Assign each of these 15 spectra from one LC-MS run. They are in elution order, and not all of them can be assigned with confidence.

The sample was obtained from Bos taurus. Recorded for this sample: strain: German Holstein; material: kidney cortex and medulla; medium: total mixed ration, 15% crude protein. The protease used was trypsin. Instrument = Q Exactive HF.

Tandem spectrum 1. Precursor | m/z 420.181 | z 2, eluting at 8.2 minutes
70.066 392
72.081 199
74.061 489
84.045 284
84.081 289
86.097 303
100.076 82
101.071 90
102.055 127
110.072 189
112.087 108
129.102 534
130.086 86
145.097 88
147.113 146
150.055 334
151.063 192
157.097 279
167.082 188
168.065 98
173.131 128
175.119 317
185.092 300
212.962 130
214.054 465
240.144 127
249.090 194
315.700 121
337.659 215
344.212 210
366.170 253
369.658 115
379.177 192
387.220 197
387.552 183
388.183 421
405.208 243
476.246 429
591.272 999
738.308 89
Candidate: TM[Oxidation]DASE[Methyl]R (very likely)
Explained intensity: 40%
Protein's organism: Bos taurus
Order taken from the database: S5-E6
Fragment assignments: a1 74.06 | Imm-R-NH3 112.09 | y1 175.12 | b2-CH4SO 185.09 | b2 249.09 | y6-CH4SO^2 337.66 | y6^2 369.66 | y3-NH3 388.18 | y3 405.21 | y4 476.25 | y5 591.27 | y6 738.31

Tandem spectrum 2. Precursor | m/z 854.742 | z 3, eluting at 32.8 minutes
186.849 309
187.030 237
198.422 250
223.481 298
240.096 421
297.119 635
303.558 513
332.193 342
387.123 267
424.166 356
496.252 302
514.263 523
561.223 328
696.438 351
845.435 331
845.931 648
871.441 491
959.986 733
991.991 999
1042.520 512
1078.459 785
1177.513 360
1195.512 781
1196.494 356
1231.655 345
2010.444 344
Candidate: EQGYTPSGPGNQNPAGM[Oxidation]YPVAGPKK picked at isotope +1 (toss-up)
Fragment assignments: b2-H2O 240.10 | b3-H2O 297.12 | y7 696.44 | y17^2 871.44 | y20^2 991.99 | y21^2 1042.52 | y12 1231.66

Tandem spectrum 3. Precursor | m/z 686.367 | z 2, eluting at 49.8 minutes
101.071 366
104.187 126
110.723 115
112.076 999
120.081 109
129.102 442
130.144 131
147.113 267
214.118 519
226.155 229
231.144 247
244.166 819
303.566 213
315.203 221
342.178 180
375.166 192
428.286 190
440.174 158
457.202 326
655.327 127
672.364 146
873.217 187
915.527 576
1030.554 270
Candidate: K[Formyl]GQDPYNILAPK (toss-up); alternatively [Formyl]-KGQDPYNILAPK (long shot)
Protein's organism: Bos taurus
Fragment assignments under the best match: Imm-Q 101.07 | a1 129.10 | y1 147.11 | b2 214.12 | y2-H2O 226.16 | y2 244.17 | y3 315.20 | b3 342.18 | int. PYN 375.17 | y4 428.29 | b4-NH3 440.17 | b4 457.20 | y8 915.53 | y9 1030.55

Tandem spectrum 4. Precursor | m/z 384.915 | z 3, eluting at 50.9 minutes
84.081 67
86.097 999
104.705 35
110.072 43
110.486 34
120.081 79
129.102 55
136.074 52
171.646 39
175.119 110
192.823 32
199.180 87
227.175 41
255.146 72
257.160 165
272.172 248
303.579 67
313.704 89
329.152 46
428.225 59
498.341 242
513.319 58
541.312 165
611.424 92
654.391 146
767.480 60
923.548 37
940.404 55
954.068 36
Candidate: GDRVILLLPR picked at isotope +1 (near certain)
Explained intensity: 72%
Protein's organism: Bos taurus
Order taken from the database: G1-R3
Fragment assignments: Imm-L/I 86.10 | y1 175.12 | int. IL-CO 199.18 | int. IL 227.18 | y2-NH3 255.15 | y2 272.17 | b3 329.15 | b4 428.23 | y4 498.34 | b5 541.31 | y5 611.42 | b6 654.39 | b7 767.48

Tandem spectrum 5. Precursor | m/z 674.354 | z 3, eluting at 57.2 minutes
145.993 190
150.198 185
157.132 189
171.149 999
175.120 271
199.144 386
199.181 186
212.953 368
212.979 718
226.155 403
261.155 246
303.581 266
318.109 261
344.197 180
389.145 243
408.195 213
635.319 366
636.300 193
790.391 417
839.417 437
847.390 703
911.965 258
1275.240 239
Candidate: VVELPKTDEGLGFNIM[Oxidation]GGK picked at isotope +1 (very likely)
Explained intensity: 39%
Protein's organism: Bos taurus
Order taken from the database: E3-L4, P5-L11, G12-F13, N14-I15, G17-K19
Fragment assignments: a2 171.15 | b2 199.14 | y3 261.16 | y4 408.20 | y6 635.32 | y15^2 790.39 | y8 839.42

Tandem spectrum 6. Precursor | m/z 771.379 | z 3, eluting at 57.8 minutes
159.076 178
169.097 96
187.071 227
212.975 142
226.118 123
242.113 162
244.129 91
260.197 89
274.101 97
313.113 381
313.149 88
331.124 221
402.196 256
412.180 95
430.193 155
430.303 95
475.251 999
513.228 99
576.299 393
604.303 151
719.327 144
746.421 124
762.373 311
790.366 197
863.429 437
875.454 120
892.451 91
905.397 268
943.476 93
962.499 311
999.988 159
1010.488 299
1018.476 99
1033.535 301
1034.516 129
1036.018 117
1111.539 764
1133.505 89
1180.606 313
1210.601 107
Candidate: SGPANTFN[Deamidated]DKVFASEMNAGIIK (toss-up); alternatively SGPAN[Deamidated]TFNDKVFASEMNAGIIK (long shot)
Fragment assignments under the best match: int. GPA 226.12 | b3 242.11 | y2 260.20 | b4 313.15 | y4 430.30 | b14^2 719.33 | y7 746.42 | y8 875.45 | y17^2 943.48 | y9 962.50 | y10 1033.54 | y19^2 1036.02 | y11 1180.61

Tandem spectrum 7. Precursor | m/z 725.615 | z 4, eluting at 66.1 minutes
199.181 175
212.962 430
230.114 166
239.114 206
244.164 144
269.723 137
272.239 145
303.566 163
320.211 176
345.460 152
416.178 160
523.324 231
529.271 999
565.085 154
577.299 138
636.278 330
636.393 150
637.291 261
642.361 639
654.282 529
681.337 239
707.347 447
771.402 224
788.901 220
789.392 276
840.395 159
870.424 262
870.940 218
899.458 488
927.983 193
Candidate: LPAGALLGEENKGYYYLM[Oxidation]QELPQER picked at isotope +1 (very likely)
Explained intensity: 37%
Protein's organism: Bos taurus
Order taken from the database: L1-L6, L7-Y15, L17-M18, P22-R25
Fragment assignments: b6 523.32 | y4 529.27 | y5 642.36 | y6 771.40 | b15^2 788.90 | b16^2 870.42 | y7 899.46

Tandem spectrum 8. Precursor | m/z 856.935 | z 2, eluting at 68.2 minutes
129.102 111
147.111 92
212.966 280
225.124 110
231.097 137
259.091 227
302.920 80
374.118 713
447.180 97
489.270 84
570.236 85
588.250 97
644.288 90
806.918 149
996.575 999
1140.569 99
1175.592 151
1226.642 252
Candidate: no peptide assigned

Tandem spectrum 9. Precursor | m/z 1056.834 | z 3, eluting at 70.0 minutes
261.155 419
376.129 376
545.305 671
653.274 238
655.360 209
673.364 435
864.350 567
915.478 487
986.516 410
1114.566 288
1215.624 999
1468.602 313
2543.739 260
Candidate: SNC[Propionamide]ISEEERDAYEELLTQAEIQGNINK picked at isotope +1 (very likely)
Explained intensity: 82%
Protein's organism: Bos taurus
Order taken from the database: S1-C3, I4-A11, E13-L16, E20-I21, G23-I25, N26-K27
Fragment assignments: y2 261.16 | b3 376.13 | y5 545.31 | b11^2 653.27 | y6 673.36 | y8 915.48 | y9 986.52 | y10 1114.57 | y11 1215.62 | b12 1468.60

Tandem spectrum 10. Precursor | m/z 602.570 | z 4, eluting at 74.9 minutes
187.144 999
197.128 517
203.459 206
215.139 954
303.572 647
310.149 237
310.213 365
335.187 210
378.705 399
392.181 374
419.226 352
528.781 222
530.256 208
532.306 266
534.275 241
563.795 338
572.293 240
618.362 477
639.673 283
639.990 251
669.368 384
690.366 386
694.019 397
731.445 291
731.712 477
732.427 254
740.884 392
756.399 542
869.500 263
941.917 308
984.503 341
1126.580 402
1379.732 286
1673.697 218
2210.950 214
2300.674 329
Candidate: LTLYDIAHTPGVAADLSHIE[Methyl]TR (very likely)
Explained intensity: 69%
Protein's organism: Bos taurus
Order taken from the database: L1-T2, D5-H8, P10-V12, E20-R22
Fragment assignments: a2 187.14 | b2-H2O 197.13 | b2 215.14 | int. AHT 310.15 | b3-H2O 310.21 | y5^2 335.19 | y6^2 378.71 | int. LYD 392.18 | y3 419.23 | y4 532.31 | y10^2 563.80 | y18^3 639.67 | y5 669.37 | y13^2 690.37 | y19^3 694.02 | y20^3 731.71 | y14^2 740.88 | y6 756.40 | y7 869.50 | y8 984.50 | y10 1126.58 | y13 1379.73

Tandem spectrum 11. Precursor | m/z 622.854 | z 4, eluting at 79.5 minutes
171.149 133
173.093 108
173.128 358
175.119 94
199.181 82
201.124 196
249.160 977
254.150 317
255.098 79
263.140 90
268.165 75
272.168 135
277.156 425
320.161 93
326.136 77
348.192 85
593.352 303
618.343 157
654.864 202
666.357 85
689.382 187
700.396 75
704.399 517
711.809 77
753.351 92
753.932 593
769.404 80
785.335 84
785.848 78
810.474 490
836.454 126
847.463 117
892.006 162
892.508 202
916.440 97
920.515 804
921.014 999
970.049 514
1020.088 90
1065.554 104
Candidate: YLATVVGYLVVSRPFLDLAHPR picked at isotope +2 (near certain)
Explained intensity: 74%
Protein's organism: Bos taurus
Order taken from the database: Y1-L2, T4-V5, S12-D17, L18-P21
Fragment assignments: int. AT 173.09 | int. TV-CO 173.13 | y1 175.12 | int. TV 201.12 | a2 249.16 | b2 277.16 | int. VGY 320.16 | b3 348.19 | y5 593.35 | y11^2 654.86 | b7 704.40 | y13^2 753.93 | y14^2 810.47 | y15^2 892.01 | y15^2 iso1 892.51 | y16^2 920.52 | y16^2 iso1 921.01 | y17^2 970.05

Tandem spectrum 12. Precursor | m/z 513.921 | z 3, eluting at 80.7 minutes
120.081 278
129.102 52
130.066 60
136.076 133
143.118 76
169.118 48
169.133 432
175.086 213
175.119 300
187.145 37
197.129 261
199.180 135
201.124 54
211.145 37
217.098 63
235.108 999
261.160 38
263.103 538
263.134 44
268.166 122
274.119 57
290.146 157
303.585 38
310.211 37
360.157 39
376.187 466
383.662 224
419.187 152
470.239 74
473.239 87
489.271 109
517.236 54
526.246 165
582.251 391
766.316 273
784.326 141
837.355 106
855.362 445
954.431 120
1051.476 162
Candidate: DFLIPVAW[Oxidation]YEDR (very likely)
Explained intensity: 87%
Protein's organism: Bos taurus
Order taken from the database: D1-F2
Fragment assignments: Imm-F 120.08 | Imm-Y 136.08 | int. PV-CO 169.13 | y1 175.12 | int. PV 197.13 | int. IP 211.15 | a2 235.11 | int. FL 261.16 | b2 263.10 | int. PVA 268.17 | int. AW[Oxidation] 274.12 | y2 290.15 | int. IPV 310.21 | b3 376.19 | y5-H2O^2 383.66 | y3 419.19 | int. PVAW[Oxidation] 470.24 | b4 489.27 | y8-H2O^2 517.24 | y8^2 526.25 | y4 582.25 | y5-H2O 766.32 | y5 784.33 | y6-H2O 837.36 | y6 855.36 | y7 954.43 | y8 1051.48

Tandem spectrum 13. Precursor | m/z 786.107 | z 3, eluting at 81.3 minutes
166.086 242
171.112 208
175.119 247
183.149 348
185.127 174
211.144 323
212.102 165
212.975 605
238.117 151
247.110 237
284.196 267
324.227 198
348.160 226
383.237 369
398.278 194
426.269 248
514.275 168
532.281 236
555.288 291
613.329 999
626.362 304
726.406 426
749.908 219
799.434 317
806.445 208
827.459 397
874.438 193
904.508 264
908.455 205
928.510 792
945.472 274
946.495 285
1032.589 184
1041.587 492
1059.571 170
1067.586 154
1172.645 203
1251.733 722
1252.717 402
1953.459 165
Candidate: TLTFALRADDPLLALLQEAQR picked at isotope +1 (likely)
Fragment assignments: y1 175.12 | int. PLL 324.23 | int. ALLQ 426.27 | y11^2 626.36 | b14^2 749.91 | b15^2 806.45 | y8 928.51 | y9 1041.59 | y11 1251.73

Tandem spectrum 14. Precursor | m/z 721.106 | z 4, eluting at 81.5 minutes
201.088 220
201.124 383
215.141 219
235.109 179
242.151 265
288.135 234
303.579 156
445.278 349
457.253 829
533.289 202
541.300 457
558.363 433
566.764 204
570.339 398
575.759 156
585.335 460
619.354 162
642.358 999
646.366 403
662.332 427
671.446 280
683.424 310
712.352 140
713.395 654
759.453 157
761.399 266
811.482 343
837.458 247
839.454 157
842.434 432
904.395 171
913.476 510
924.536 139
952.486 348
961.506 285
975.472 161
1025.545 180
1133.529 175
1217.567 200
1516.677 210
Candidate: LQGTHYSVQSDIWSM[Oxidation]GLSLVEMAVGR picked at isotope +1 (toss-up); alternatively SLGTGMMLSSWATSSIEEVAEAGPEAIR picked at isotope +1 (long shot)
Fragment assignments under the best match: b2 242.15 | y5 533.29 | y6 662.33 | y7 761.40

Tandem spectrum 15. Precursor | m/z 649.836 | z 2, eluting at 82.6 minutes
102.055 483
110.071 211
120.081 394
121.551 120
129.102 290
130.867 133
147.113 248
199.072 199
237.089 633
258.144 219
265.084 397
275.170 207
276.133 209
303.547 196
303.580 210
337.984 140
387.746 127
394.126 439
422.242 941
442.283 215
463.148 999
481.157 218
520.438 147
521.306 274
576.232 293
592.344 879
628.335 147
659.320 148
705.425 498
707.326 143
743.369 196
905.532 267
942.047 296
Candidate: C[Trioxidation]IESLIAVFQK (very likely)
Explained intensity: 76%
Protein's organism: Bos taurus
Order taken from the database: C1-I2
Fragment assignments: Imm-E 102.06 | Imm-F 120.08 | y1-H2O 129.10 | y1 147.11 | a2 237.09 | y2-NH3 258.14 | b2 265.08 | y2 275.17 | int. FQ 276.13 | b3 394.13 | y3 422.24 | b4-H2O 463.15 | b4 481.16 | y4 521.31 | b5-H2O 576.23 | y5 592.34 | y6 705.43 | b6 707.33 | y8 905.53